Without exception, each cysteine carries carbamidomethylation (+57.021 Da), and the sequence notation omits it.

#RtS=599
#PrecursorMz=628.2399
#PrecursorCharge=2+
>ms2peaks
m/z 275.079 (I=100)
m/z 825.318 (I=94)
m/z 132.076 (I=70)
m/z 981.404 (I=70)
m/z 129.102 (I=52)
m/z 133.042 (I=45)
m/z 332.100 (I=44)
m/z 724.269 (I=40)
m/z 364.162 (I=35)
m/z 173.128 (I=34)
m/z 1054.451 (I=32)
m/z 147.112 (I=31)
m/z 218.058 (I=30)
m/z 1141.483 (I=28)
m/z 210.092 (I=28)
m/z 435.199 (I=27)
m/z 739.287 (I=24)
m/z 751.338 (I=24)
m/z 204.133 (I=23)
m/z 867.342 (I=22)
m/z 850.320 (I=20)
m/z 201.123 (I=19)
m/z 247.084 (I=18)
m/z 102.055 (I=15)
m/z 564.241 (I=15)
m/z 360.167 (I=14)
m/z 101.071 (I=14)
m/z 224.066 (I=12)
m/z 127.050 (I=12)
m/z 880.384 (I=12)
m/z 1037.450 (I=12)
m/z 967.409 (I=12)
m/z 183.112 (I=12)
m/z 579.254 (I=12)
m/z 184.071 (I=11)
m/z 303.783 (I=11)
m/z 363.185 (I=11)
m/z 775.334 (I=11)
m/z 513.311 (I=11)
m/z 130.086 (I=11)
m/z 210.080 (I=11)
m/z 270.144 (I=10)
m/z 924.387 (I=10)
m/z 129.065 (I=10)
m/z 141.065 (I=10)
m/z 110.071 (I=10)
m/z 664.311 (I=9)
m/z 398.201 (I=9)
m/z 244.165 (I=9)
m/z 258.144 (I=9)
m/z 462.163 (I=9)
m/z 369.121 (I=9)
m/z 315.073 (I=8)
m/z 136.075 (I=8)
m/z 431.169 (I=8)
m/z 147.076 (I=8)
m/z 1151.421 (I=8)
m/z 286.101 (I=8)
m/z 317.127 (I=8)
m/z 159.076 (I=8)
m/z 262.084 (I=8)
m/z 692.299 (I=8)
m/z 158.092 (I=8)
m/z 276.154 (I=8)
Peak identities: 147.11 (y1), 204.13 (y2), 364.16 (y3), 435.20 (y4), 564.24 (y5), 724.27 (y6), 825.32 (y7), 924.39 (y8), 981.40 (y9), 275.08 (b2), 332.10 (b3), 431.17 (b4), 129.10 (y1-H2O), 130.09 (y1-NH3), 315.07 (b3-NH3), 247.08 (a2), 173.13 (int VT-CO), 183.11 (int VT-H2O), 201.12 (int VT), 218.06 (int CG), 258.14 (int GVT), 262.08 (int TC), 317.13 (int CGV), 462.16 (int TCEA), 102.06 (Imm-E), 133.04 (Imm-C(cam))
Leading candidate: NCGVTCEACGK, 0.90
Calculated monoisotopic mass: 1254.4791 Da
Error: -11.0 ppm
Intensity explained: 58%
Observed mass: 1254.465 Da
Peptide ends: one end was not made by the enzyme
Order not shown by the fragments: N1-C2

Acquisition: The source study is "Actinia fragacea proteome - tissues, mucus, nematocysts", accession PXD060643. Taxon: Actinia fragacea. Sample conditions: extract: SDT buffer protein extract, trypsin digest. The proteins underwent trypsin digestion. MS/MS on Q Exactive HF, fragmentation by HCD.